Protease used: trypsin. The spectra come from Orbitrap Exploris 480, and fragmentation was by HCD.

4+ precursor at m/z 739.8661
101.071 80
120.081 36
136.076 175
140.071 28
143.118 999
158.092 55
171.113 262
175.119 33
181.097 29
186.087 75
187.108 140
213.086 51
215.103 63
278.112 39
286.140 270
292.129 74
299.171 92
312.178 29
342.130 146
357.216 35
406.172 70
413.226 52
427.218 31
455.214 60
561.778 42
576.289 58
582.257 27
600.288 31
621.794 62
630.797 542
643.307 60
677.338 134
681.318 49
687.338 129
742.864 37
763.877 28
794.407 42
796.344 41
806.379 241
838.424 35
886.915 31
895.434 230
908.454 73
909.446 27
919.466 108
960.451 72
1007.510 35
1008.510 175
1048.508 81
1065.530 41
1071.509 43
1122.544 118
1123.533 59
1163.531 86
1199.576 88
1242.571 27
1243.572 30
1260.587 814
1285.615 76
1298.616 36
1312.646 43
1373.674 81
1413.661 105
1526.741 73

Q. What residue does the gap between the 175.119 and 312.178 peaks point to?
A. A difference of 137.059 is observed; it matches histidine (H), residue mass 137.059.

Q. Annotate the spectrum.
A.
ion	m/z
y1 +R	175.119
y2 +H	312.178
y3 +T	413.226
y4 +Y	576.289
y5 +T	677.338
y6 +E	806.379
y7 +I	919.466
y8 +E	1048.508
y9 +D	1163.531
y10 +P	1260.587
y10(2+)	630.797
y11 +L	1373.674
y11(2+)	687.338
b2 +GI	171.113
b3 +D	286.140
b10	1065.530
y1-NH3	158.092
y10-H2O	1242.571
y10-H2O(2+)	621.794
a2	143.118
DV-CO internal	187.108
PD internal	213.086
DV internal	215.103
NY internal	278.112
YQ internal	292.129
PDE internal	342.130
NYQ internal	406.172
LPDE internal	455.214
Imm-Q	101.071
Imm-Y	136.076
y10-H2O M+1	1243.572

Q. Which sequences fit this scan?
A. GIDVDDITHVINYQLPDEIETYTHR, very strong, 99%

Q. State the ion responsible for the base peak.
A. It is a2 at m/z 143.118: the first 2 residues (GI), charge 1+, minus CO.

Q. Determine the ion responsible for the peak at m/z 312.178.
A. Identity of m/z 312.178: y2 - the last 2 residues (HR), charge 1+.

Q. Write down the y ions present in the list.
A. y1, y2, y3, y4, y5, y6, y7, y8, y9, y10 and y11.